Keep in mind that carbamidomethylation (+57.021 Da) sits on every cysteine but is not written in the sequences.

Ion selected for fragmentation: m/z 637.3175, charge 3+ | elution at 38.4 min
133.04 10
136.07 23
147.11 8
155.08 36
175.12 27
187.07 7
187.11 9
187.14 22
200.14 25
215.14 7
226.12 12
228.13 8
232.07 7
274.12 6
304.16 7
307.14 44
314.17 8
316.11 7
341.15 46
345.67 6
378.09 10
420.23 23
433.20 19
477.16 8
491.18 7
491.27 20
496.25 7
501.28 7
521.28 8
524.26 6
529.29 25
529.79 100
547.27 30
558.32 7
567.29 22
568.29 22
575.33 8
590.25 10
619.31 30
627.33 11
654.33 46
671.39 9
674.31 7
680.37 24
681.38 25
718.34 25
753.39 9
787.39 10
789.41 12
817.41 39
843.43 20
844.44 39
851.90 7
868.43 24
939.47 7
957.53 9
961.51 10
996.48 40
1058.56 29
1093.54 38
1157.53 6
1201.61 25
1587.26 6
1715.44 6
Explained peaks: {"147.11": "y1+ +K", "307.14": "y2+ +C", "420.23": "y3+ +L", "491.27": "y4+ +A", "654.33": "y5+ +Y", "753.39": "y6+ +V", "868.43": "y7+ +D", "939.47": "y8+ +A", "996.48": "y9+ +G", "1093.54": "y10+ +P", "547.27": "y10++", "501.28": "b4+", "558.32": "b5+ +G", "718.34": "b6+ +C", "817.41": "b7+ +V", "1157.53": "b11+", "789.41": "a7+", "226.12": "internal PGA", "341.15": "internal PGAD", "378.09": "internal CGC", "477.16": "internal CGCV", "133.04": "immonium C(cam)", "136.07": "immonium Y"}
Sequence: KVICGCVPGADVYALCK
Conf.: 99%
Mods: only the fixed ones; Calculated mass: 1908.9260 Da; Error: +2.4 ppm; Share of listed intensity explained: 42%; Bond coverage: 13 of 16; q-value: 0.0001; Source protein: Putative proliferation-associated protein 2G4 (TGGT1_279390, A0A125YVJ6); Residues: 96-112; Taxon: Toxoplasma gondii; Order not shown by the fragments: K1-C4

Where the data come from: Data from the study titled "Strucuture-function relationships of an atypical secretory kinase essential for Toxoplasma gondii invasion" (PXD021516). Sample source (organism): Toxoplasma gondii GT1. Proteolysis was carried out with trypsin. The instrument was Q Exactive Plus.